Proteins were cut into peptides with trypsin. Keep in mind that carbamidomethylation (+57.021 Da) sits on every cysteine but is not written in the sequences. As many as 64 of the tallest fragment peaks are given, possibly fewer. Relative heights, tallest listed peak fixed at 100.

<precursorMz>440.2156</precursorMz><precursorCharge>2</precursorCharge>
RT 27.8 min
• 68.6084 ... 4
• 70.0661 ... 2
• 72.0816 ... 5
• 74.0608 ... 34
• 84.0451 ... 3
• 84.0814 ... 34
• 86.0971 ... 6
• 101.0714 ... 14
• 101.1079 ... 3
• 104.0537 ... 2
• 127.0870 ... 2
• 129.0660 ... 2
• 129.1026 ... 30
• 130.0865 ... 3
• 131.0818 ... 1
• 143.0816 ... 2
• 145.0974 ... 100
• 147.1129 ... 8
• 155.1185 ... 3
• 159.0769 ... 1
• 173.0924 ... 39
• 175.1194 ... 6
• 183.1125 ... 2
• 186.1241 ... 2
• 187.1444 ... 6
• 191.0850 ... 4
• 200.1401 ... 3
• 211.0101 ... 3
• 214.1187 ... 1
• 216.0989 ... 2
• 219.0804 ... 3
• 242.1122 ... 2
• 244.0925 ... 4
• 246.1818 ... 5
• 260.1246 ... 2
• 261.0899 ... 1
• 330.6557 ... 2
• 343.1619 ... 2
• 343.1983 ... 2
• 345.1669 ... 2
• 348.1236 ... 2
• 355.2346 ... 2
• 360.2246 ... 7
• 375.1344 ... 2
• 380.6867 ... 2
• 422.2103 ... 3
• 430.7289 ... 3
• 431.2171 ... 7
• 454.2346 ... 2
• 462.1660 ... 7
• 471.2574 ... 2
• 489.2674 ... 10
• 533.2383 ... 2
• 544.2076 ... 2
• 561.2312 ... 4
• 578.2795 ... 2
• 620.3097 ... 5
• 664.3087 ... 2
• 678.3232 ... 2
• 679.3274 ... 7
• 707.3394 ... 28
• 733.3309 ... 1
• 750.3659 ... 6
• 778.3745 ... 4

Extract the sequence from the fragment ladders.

Precursor m/z 440.2156, charge 2+, neutral mass 878.417 Da.

y-ion series, C-terminus onward, starting at 19.018 (water plus a proton):
y1 147.1129: +128.0951 = K
y2 246.1818: +99.0689 = V
y3 360.2246: +114.0428 = N
y4 489.2674: +129.0428 = E
y5 620.3097: +131.0423 = M
y6 707.3394: +87.0297 = S
y7 778.3745: +71.0351 = A
Subtracting the last y ion from MH+: 101.05 = T

b ladder from the N-terminus, baseline proton = 1.007:
b2 173.0924: +172.0851 = maybe A + T; order not shown
b3 260.1246: +87.0322 = S

The matched peptide is TASMENVK, calculated mass 878.417 Da.

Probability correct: 99%
Peak identities:
147.1129 y1
246.1818 y2
360.2246 y3
489.2674 y4
620.3097 y5
707.3394 y6
778.3745 y7
173.0924 b2
260.1246 b3
129.1026 y1-H2O
130.0865 y1-NH3
343.1983 y3-NH3
471.2574 y4-H2O
345.1669 y6-H2O²⁺
380.6867 y7-H2O²⁺
242.1122 b3-H2O
74.0608 a1
145.0974 a2
131.0818 AS-CO internal
159.0769 AS internal
186.1241 NV-CO internal
191.0850 SM-CO internal
214.1187 NV internal
216.0989 EN-CO internal
219.0804 SM internal
244.0925 EN internal
261.0899 ME internal
343.1619 ENV internal
348.1236 SME internal
375.1344 MEN internal
462.1660 SMEN internal
72.0816 immonium V
84.0451 immonium E-H2O
84.0814 immonium K-NH3
101.1079 immonium K
104.0537 immonium M